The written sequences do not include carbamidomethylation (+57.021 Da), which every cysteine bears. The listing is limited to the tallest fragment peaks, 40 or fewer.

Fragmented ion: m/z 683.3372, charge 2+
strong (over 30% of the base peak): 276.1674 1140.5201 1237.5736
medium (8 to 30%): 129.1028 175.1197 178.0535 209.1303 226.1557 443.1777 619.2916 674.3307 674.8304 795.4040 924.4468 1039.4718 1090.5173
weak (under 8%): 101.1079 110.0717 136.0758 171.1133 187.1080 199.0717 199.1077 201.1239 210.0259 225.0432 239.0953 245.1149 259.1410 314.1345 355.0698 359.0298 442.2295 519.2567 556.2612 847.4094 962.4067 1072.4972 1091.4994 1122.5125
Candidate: KPTDELYQDTR [0.99]
Calculated monoisotopic mass: 1364.6572 Da; Mass error: +1.9 ppm; Bond coverage: 8 of 10; Protein: CAP20 (FUG_LOCUS336982, A0A2H3HAL1); Measured neutral mass: 1364.660 Da
Assignments: y2 = 276.17, y10 = 1237.57, y9 = 1140.52, b2 = 226.16, y8 = 1039.47, y10²⁺ = 619.29, y7 = 924.45, y6 = 795.40, b9 = 1090.52, prec-NH3²⁺ = 674.83, y1 = 175.12, int PTDE = 443.18, prec-H2O²⁺ = 674.33, b2-NH3 = 209.13, y9-H2O = 1122.51, y4 = 519.26, int PT-CO = 171.11, int PTDEL = 556.26, int PT = 199.11, Imm-Y = 136.08, int PTD = 314.13, a1 = 101.11, b4 = 442.23, b9-H2O = 1072.50, y2-NH3 = 259.14

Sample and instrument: organism=Fusarium graminearum. Sample conditions: extract: stress granule-enriched fraction. The enzyme used for digestion was trypsin. Mass spectrometer used: Q Exactive.